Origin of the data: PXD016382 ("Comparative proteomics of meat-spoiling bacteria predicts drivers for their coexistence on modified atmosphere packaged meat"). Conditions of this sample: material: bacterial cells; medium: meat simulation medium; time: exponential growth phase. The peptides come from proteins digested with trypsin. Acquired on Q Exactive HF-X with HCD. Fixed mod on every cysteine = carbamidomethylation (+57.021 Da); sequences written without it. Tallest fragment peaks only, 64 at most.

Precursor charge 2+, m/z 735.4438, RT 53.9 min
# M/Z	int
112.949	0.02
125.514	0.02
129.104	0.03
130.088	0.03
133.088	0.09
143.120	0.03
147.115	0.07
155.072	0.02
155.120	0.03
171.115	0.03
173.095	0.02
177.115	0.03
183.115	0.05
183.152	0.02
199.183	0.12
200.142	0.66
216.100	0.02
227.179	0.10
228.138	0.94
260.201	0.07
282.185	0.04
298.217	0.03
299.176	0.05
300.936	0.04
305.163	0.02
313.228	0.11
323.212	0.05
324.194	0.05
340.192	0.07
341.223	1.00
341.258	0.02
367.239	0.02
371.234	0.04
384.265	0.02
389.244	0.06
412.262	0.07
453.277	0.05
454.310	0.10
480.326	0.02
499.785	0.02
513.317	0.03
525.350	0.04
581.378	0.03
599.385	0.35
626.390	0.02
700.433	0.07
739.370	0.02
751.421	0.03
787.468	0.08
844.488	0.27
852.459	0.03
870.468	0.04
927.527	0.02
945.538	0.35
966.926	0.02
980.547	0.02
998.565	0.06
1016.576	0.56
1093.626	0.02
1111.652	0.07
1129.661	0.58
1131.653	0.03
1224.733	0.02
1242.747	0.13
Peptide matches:
#1 NLIIATGSTPIEIK: near certain
Chemical formula: C66H116N16O21
Calculated monoisotopic mass: 1468.8501 Da
Mass error: +15.6 ppm
Intensity explained: 87%
Bond coverage: 11 of 13
Source protein: Dihydrolipoyl dehydrogenase (lpdA, A0A1D2LH46)
Location: 142-155
Protein's organism: Brochothrix thermosphacta
Measured neutral mass: 1468.873 Da
Ions assigned:
- y_1, 147.115
- y_2, 260.201
- y_3, 389.244
- y_5, 599.385
- y_6, 700.433
- y_7, 787.468
- y_8, 844.488
- y_9, 945.538
- y_10, 1016.576
- y_11, 1129.661
- y_12, 1242.747
- b_2, 228.138
- b_3, 341.223
- b_4, 454.310
- b_5, 525.350
- b_6, 626.390
- y_1-H2O, 129.104
- y_1-NH3, 130.088
- y_3-H2O, 371.234
- y_5-H2O, 581.378
- y_9-H2O, 927.527
- y_10-H2O, 998.565
- y_10-H2O++, 499.785
- y_11-H2O, 1111.652
- y_12-H2O, 1224.733
- b_3-H2O, 323.212
- b_3-NH3, 324.194
- a_2, 200.142
- a_3, 313.228
- int. AT, 173.095
- int. LI-CO, 199.183
- int. LI, 227.179
- int. IIA, 298.217
- int. PIE, 340.192
- int. PIEI, 453.277